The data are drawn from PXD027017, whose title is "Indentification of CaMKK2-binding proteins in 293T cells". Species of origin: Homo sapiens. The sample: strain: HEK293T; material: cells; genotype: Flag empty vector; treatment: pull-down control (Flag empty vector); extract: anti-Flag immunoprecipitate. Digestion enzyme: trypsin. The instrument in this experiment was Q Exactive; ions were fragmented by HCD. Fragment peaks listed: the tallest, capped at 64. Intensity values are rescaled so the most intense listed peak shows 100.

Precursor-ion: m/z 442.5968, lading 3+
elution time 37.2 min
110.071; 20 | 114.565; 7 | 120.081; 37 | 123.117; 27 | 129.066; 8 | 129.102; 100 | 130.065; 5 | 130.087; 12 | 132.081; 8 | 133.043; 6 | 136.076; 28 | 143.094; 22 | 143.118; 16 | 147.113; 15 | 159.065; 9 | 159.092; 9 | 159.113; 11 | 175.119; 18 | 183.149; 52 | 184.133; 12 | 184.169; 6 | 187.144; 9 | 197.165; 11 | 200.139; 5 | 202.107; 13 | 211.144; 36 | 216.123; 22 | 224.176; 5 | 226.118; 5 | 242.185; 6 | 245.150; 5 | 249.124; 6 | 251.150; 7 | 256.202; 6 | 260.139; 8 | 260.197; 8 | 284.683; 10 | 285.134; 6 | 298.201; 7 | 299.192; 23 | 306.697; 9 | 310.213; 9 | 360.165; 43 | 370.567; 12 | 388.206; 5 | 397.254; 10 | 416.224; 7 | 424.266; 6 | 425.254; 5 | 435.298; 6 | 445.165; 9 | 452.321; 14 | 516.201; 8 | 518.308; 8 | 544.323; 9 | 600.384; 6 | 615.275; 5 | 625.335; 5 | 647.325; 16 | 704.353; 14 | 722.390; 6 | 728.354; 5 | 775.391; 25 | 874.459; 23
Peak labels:
- 147.11: y1
- 260.20: y2
- 397.25: y3
- 544.32: y4
- 704.35: y5
- 775.39: y6
- 874.46: y7
- 242.19: b2
- 452.32: b4
- 129.10: y1-H2O
- 130.09: y1-NH3
- 224.18: b2-H2O
- 435.30: b4-NH3
- 310.21: PIV internal
- 445.17: C(cam)FH internal
- 516.20: AC(cam)FH internal
- 110.07: imm H
- 120.08: imm F
- 133.04: imm C(cam)
Peptide: KLPIVAC(cam)FHLK
Confidence: firm, 99%
Runners-up: none in contention
PTMs: carbamidomethylation on C7; Share of listed intensity explained: 38%; Bond coverage: 8 of 10; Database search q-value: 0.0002; Measured neutral mass: 1324.769 Da